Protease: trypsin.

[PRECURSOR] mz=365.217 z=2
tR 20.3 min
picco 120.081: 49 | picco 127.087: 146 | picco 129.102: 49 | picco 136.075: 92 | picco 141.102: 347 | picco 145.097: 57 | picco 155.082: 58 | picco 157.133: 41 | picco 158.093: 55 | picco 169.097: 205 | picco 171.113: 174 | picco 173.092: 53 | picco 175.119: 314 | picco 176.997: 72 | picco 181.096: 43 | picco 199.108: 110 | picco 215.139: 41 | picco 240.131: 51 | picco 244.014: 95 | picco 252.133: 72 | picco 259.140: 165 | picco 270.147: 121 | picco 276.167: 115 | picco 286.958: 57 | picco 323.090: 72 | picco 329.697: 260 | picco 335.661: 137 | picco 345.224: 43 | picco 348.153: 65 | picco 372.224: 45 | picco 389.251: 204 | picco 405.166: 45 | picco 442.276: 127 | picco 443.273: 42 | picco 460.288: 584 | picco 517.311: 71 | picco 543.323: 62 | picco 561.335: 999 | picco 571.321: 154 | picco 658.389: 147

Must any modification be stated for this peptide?
No.

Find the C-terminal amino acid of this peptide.
R = arginine.

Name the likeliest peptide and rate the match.
* APTAITR	0.99

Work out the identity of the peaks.
m/z 141.102: a2
m/z 145.097: internal-TA-CO
m/z 155.082: internal-TA-H2O
m/z 158.093: y1-NH3
m/z 169.097: b2
m/z 171.113: internal-PT-CO
m/z 173.092: internal-TA
m/z 175.119: y1
m/z 181.096: internal-PT-H2O
m/z 199.108: internal-PT
m/z 215.139: internal-IT
m/z 252.133: b3-H2O
m/z 259.140: y2-NH3
m/z 270.147: b3
m/z 276.167: y2
m/z 329.697: y6++
m/z 372.224: y3-NH3
m/z 389.251: y3
m/z 442.276: y4-H2O
m/z 460.288: y4
m/z 543.323: y5-H2O
m/z 561.335: y5
m/z 658.389: y6

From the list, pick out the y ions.
y1, y2, y3, y4, y5 and y6.

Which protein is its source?
Uncharacterized protein (PTSG_09777, F2UP12, Salpingoeca rosetta), residues 2364 to 2370.

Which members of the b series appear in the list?
b2 and b3.

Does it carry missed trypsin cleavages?
None.